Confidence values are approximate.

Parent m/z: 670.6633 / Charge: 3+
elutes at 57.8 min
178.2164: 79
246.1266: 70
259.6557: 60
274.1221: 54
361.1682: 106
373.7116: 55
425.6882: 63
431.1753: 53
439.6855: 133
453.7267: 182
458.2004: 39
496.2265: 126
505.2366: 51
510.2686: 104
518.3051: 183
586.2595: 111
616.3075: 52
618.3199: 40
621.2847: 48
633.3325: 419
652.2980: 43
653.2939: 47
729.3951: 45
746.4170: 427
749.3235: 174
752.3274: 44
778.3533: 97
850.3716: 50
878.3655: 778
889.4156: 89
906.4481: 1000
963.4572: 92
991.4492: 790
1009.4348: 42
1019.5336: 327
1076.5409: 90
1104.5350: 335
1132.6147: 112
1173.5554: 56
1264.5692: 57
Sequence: ADRDQYELLC[Carbamidomethyl]LDNTRK
Probability: 99%
Alternatives: none close
Modifications: carbamidomethylation on C10; Molecular formula: C83H136N26O30S; Mass error: +2.2 ppm; Bonds covered: 9 of 15; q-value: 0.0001; Precursor neutral mass: 2008.968 Da
Annotated peaks: 518.3051 -> y4, 259.6557 -> y4++, 633.3325 -> y5 +D, 746.4170 -> y6 +L, 373.7116 -> y6++, 906.4481 -> y7 +C[Carbamidomethyl], 453.7267 -> y7++, 1019.5336 -> y8 +L, 510.2686 -> y8++, 1132.6147 -> y9 +L, 458.2004 -> b4, 586.2595 -> b5 +Q, 749.3235 -> b6 +Y, 878.3655 -> b7 +E, 439.6855 -> b7++, 991.4492 -> b8 +L, 496.2265 -> b8++, 1104.5350 -> b9 +L, 1264.5692 -> b10 +C[Carbamidomethyl], 616.3075 -> y5-NH3, 729.3951 -> y6-NH3, 889.4156 -> y7-NH3, 431.1753 -> b7-NH3++, 850.3716 -> a7, 963.4572 -> a8, 1076.5409 -> a9, 246.1266 -> internal LC[Carbamidomethyl]-CO, 274.1221 -> internal LC[Carbamidomethyl]

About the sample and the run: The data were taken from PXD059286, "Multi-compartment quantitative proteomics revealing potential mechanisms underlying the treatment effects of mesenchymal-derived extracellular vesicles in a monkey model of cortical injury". Species: Macaca mulatta. Aged female rhesus monkeys received a cortical injury to the hand area of primary motor cortex and were given intravenous vehicle (PBS) or mesenchymal stromal cell-derived extracellular vesicles; brain tissue, CSF and plasma proteomes were profiled over time. These runs are depleted plasma collected 14 days after injury, before the second infusion, from six monkeys. Conditions of this sample: material: depleted plasma; health: cortical injury of primary motor cortex; time: 14 days after injury (before second infusion). Proteins were proteolysed with trypsin. Spectra were recorded on Orbitrap Fusion Lumos using HCD fragmentation.